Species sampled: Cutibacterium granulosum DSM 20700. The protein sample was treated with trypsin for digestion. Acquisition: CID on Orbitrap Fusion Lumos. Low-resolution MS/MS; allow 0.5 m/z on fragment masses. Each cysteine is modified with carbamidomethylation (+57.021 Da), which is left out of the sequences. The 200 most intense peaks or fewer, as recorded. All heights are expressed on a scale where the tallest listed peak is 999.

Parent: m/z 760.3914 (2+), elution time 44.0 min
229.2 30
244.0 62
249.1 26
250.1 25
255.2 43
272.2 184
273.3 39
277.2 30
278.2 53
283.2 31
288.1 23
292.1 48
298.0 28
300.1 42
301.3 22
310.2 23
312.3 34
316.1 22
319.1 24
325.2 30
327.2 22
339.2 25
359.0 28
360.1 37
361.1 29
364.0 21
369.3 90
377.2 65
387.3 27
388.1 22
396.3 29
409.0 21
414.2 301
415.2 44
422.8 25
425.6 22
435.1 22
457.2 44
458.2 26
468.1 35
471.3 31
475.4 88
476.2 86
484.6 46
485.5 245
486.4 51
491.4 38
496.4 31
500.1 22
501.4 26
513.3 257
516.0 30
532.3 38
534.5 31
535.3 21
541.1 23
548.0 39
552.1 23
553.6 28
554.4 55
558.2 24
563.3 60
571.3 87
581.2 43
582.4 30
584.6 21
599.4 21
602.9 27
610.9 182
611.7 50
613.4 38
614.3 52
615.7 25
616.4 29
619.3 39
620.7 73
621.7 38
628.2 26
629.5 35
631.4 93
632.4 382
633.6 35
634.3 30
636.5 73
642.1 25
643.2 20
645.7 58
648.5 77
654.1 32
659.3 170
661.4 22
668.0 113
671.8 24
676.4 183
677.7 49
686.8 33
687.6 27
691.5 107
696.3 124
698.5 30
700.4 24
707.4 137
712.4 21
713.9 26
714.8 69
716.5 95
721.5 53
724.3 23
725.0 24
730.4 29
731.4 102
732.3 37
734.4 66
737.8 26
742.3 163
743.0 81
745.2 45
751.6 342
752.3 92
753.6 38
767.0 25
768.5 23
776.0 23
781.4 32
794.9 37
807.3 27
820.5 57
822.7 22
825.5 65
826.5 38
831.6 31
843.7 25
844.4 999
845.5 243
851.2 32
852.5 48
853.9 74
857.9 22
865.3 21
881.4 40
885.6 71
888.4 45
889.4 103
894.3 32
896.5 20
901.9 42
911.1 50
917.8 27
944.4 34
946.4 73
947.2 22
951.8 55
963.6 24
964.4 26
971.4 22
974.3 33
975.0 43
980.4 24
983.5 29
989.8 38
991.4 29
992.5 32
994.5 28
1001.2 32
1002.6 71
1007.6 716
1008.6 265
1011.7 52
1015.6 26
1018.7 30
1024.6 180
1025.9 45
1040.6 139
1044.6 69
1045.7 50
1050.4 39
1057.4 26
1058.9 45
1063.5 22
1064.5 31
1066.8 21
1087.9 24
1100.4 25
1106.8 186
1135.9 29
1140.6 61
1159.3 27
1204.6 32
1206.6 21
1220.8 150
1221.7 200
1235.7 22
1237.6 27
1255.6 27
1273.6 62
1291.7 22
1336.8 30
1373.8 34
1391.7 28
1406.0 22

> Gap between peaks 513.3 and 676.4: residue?
Subtraction gives 163.1, which matches the residue mass of tyrosine (Y) (163.1).

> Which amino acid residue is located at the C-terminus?
Lysine, i.e. K.

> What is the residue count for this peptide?
12 amino acid residues.

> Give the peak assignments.
272.2	a2
396.3	b3-H2O
414.2	b3
415.2	b3 iso1
485.5	a4
496.4	b4-NH3
513.3	b4
571.3	b9 2+
610.9	y10 2+
632.4	y5
633.6	y5 iso1
659.3	b5-NH3
676.4	b5
751.6	prec-H2O 2+
844.4	y7
845.5	y7 iso1
888.4	b7
1007.6	y8
1008.6	y8 iso1
1044.6	b8
1045.7	b8 iso1
1106.8	y9
1220.8	y10
1373.8	b11

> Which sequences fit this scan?
WINVYPDRPMTK (firm)